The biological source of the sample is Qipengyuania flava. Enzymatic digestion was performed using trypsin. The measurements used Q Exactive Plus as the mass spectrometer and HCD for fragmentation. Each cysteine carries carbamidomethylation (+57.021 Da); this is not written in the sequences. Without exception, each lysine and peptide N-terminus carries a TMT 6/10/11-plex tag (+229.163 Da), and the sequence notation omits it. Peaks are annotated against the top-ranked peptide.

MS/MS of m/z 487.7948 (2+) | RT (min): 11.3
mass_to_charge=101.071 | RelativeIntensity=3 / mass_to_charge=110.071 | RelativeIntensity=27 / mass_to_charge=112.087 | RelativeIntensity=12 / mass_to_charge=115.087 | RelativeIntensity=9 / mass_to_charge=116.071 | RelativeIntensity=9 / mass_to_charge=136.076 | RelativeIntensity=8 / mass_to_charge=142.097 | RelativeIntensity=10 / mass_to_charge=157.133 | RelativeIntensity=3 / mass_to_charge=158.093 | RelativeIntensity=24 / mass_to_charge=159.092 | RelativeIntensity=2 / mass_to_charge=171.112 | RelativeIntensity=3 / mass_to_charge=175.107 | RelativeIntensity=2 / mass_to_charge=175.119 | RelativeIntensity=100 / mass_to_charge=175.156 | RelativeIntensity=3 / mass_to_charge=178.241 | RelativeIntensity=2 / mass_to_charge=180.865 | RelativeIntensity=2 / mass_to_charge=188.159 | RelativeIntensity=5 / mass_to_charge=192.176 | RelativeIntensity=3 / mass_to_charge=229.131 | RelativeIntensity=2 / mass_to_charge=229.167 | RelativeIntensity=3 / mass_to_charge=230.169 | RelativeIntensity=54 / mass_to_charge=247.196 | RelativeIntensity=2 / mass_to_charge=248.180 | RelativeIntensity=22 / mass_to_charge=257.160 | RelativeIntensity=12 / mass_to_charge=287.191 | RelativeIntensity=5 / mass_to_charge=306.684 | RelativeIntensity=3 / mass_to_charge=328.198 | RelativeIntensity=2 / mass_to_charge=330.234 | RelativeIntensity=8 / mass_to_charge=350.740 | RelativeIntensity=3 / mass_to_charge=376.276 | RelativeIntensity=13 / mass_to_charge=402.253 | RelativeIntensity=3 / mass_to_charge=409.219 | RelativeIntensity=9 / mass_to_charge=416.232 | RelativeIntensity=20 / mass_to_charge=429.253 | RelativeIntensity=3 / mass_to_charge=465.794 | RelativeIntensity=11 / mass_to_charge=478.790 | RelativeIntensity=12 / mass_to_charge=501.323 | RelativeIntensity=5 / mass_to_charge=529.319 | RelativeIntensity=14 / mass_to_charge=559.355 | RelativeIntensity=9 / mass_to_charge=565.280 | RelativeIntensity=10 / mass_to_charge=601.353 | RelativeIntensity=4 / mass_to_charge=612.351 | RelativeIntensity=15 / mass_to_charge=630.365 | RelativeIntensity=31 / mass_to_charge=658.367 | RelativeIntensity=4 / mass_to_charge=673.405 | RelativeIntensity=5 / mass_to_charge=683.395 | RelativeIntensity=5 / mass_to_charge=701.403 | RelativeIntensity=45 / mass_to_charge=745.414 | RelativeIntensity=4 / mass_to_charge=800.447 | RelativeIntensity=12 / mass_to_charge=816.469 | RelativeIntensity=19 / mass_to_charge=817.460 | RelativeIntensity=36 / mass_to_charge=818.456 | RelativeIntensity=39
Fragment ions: 175.119 (y1 +R) | 559.355 (y5) | 287.191 (b1 +G) | 416.232 (b2 +E) | 529.319 (b3 +I) | 630.365 (b4 +T) | 701.403 (b5 +A) | 158.093 (y1-NH3) | 257.160 (y2-NH3) | 328.198 (y3-NH3) | 612.351 (b4-H2O) | 683.395 (b5-H2O) | 501.323 (a3) | 673.405 (a5) | 478.790 (precursor-H2O^2) | 171.112 (int. AV) | 112.087 (R-NH3 immonium) | 230.169 (cleaved tag)
Ranked matches:
#1 GEITAVR (prob. 99%)
Calculated monoisotopic mass: 973.5759 Da; Precursor mass error: -0.9 ppm; Bonds covered: 6 of 6; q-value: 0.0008; Precursor neutral mass: 973.575 Da; Residues whose order the peaks leave open: none